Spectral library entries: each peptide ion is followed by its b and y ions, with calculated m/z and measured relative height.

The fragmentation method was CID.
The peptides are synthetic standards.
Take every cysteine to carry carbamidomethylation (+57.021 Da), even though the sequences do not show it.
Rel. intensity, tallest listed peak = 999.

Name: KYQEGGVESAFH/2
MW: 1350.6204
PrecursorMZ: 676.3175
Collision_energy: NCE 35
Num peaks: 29
292.166 121 b2
303.145 176 y2
332.158 2 b6(2+)
345.166 2 y6(2+)
374.182 57 y3
381.693 4 b7(2+)
402.188 65 y8(2+)
420.224 52 b3
446.214 3 b8(2+)
461.214 236 y4
489.730 7 b9(2+)
525.249 5 b10(2+)
549.267 94 b4
590.257 170 y5
598.783 7 b11(2+)
606.288 29 b5
612.270 146 y11(2+)
663.310 20 b6
689.325 48 y6
746.347 121 y7
762.378 125 b7
803.368 491 y8
891.421 209 b8
932.411 334 y9
978.453 64 b9
1049.490 313 b10
1060.469 119 y10
1196.558 999 b11
1223.533 370 y11

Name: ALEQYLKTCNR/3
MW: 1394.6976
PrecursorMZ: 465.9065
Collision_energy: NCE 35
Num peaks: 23
175.119 1 y1
185.128 112 b2
225.100 1 y3(2+)
275.624 5 y4(2+)
289.162 7 y2
314.171 20 b3
339.671 81 y5(2+)
396.213 42 y6(2+)
423.740 15 b7(2+)
442.230 78 b4
449.193 12 y3
474.263 3 b8(2+)
477.745 92 y7(2+)
541.774 197 y8(2+)
550.240 37 y4
554.279 7 b9(2+)
606.296 999 y9(2+)
662.838 51 y10(2+)
678.335 3 y5
718.377 29 b6
791.419 1 y6
846.472 2 b7
954.483 1 y7

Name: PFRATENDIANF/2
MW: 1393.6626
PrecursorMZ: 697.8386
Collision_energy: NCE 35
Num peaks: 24
245.128 52 b2
280.129 311 y2
351.166 167 y3
401.230 190 b3
408.704 16 b7(2+)
464.250 95 y4
466.217 478 b8(2+)
472.267 79 b4
522.759 296 b9(2+)
558.278 411 b10(2+)
573.314 115 b5
579.277 72 y5
615.299 999 b11(2+)
702.357 46 b6
816.400 139 b7
822.363 34 y7
923.411 29 y8
931.427 464 b8
994.448 31 y9
1044.511 922 b9
1115.548 994 b10
1150.549 51 y10
1229.591 34 b11
1297.617 9 y11

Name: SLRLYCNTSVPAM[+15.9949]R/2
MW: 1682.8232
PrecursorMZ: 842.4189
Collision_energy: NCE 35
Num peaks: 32
322.154 8 y2
357.224 125 b3
389.200 27 y7(2+)
393.191 6 y3
446.221 18 y8(2+)
454.226 48 b7(2+)
470.309 29 b4
490.244 306 y4
504.750 20 b8(2+)
526.237 18 y9(2+)
548.266 11 b9(2+)
589.313 39 y5
633.372 80 b5
646.327 8 b11(2+)
664.310 26 y11(2+)
676.345 70 y6
681.845 32 b12(2+)
742.361 81 y12(2+)
755.363 28 b13(2+)
777.392 107 y7
793.403 158 b6
891.435 57 y8
907.445 78 b7
1008.493 57 b8
1051.466 120 y9
1095.525 79 b9
1194.594 999 b10
1214.529 99 y10
1327.613 120 y11
1362.683 73 b12
1483.714 9 y12
1509.719 146 b13

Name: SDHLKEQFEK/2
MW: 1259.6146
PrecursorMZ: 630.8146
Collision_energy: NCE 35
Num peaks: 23
203.066 2 b2
276.155 24 y2
291.156 2 b5(2+)
340.125 130 b3
419.706 6 b7(2+)
423.224 45 y3
453.209 131 b4
461.256 14 y7(2+)
493.241 14 b8(2+)
529.785 999 y8(2+)
551.282 75 y4
557.762 85 b9(2+)
581.304 61 b5
587.299 43 y9(2+)
680.325 176 y5
710.347 31 b6
808.420 330 y6
838.405 47 b7
921.504 200 y7
985.474 72 b8
1058.563 12 y8
1114.516 130 b9
1173.590 1 y9

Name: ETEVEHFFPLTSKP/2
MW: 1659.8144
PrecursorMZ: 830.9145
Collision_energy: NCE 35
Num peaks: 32
244.166 6 y2
331.198 23 y3
360.140 21 b3
395.229 6 y7(2+)
432.245 54 y4
459.209 14 b4
510.227 7 b8(2+)
537.293 19 y9(2+)
545.329 29 y5
588.251 24 b5
601.814 32 y10(2+)
615.295 20 b10(2+)
642.382 244 y6
651.348 43 y11(2+)
665.819 32 b11(2+)
709.335 7 b12(2+)
715.869 80 y12(2+)
725.310 132 b6
766.393 110 y13(2+)
773.383 191 b13(2+)
789.451 223 y7
872.378 226 b7
936.519 109 y8
1019.447 999 b8
1073.578 230 y9
1116.500 22 b9
1202.620 129 y10
1229.584 302 b10
1301.689 22 y11
1330.631 302 b11
1417.663 235 b12
1545.758 70 b13

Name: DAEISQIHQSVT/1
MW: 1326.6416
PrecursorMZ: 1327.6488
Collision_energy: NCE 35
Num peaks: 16
429.198 15 b4
434.225 38 y4
516.230 13 b5
571.283 263 y5
644.289 55 b6
684.367 54 y6
757.373 162 b7
812.426 22 y7
894.432 473 b8
899.458 84 y8
1012.542 73 y9
1022.490 999 b9
1109.522 529 b10
1141.585 38 y10
1208.591 887 b11
1212.622 195 y11

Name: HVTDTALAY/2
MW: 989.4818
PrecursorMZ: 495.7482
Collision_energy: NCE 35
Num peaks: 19
182.081 237 y1
227.108 27 b4(2+)
237.135 1 b2
253.118 190 y2
313.151 7 b6(2+)
338.182 2 b3
366.202 27 y3
369.693 239 b7(2+)
405.211 999 b8(2+)
437.239 11 y4
453.209 4 b4
538.287 2 y5
554.257 6 b5
625.294 69 b6
653.314 1 y6
738.378 368 b7
754.362 1 y7
809.415 524 b8
853.430 1 y8

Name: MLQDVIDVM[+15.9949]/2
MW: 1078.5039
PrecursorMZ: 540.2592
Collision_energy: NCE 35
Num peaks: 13
166.053 450 y1
245.132 277 b2
265.122 16 y2
373.190 63 b3
488.217 20 b4
493.233 111 y4
587.286 111 b5
592.301 14 y5
700.370 21 b6
707.328 123 y6
835.387 999 y7
914.465 594 b8
948.471 196 y8